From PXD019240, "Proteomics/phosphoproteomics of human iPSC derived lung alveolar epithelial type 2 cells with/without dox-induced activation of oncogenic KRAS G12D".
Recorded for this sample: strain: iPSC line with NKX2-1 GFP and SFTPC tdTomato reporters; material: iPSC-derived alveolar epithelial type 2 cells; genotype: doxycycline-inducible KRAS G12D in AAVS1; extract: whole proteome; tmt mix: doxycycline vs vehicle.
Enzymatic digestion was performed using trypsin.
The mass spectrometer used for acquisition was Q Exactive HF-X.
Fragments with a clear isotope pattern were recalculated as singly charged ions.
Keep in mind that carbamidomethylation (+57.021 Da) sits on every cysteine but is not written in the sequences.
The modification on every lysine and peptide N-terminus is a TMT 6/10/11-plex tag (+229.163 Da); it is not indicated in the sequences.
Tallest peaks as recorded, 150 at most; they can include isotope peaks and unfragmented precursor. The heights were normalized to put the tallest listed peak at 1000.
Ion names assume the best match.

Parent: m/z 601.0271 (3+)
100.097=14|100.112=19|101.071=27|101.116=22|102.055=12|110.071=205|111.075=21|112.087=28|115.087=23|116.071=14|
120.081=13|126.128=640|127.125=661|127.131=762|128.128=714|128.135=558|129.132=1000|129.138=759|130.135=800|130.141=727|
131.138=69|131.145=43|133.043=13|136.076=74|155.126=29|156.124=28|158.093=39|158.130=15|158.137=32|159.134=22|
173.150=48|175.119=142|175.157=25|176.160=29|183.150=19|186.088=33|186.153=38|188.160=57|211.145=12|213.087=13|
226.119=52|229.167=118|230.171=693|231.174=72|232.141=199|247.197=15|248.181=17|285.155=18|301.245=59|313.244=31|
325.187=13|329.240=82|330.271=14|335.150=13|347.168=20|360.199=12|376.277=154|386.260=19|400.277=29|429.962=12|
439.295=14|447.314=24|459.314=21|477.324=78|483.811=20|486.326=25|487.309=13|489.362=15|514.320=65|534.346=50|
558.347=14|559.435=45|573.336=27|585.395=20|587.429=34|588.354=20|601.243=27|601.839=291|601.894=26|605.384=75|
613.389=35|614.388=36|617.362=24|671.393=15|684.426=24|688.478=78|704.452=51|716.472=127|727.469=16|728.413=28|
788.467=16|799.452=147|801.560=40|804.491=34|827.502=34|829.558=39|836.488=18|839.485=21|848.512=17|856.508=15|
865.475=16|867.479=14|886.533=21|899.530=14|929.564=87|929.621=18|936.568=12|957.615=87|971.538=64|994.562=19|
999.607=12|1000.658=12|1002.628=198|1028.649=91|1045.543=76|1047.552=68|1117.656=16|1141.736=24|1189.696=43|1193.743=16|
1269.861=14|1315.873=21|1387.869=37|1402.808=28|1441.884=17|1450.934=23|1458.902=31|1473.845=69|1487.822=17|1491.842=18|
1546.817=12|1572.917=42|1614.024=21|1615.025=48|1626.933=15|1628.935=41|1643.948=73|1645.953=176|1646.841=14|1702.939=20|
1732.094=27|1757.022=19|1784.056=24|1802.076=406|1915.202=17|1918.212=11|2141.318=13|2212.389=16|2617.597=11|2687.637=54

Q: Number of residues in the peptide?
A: Residue count: 13.

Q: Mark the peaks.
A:
y1 +R	175.119
y3 +GQ	360.199
y5 +SK	804.491
y7 +VV	1002.628
y8 +D	1117.656
b1 +V	329.240
b2 +A	400.277
b3 +N	514.320
b4 +V	613.389
b5 +A	684.426
b6 +D	799.452
b10	1441.884
y1-NH3	158.093
y6-NH3	886.533
y12-NH3(2+)	728.413
a1	301.245
a3	486.326
a4	585.395
imm Q	101.071
imm R-NH3	112.087
whole tag	230.171
tag reporter	126.128
tag reporter	127.125
tag reporter	127.131
tag reporter	128.128
tag reporter	128.135
tag reporter	129.132
tag reporter	129.138
tag reporter	130.135
tag reporter	130.141
tag reporter	131.138
tag reporter	131.145
whole tag 13C	231.174

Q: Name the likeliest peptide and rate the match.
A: VANVADVVSKGQR - very high, 99%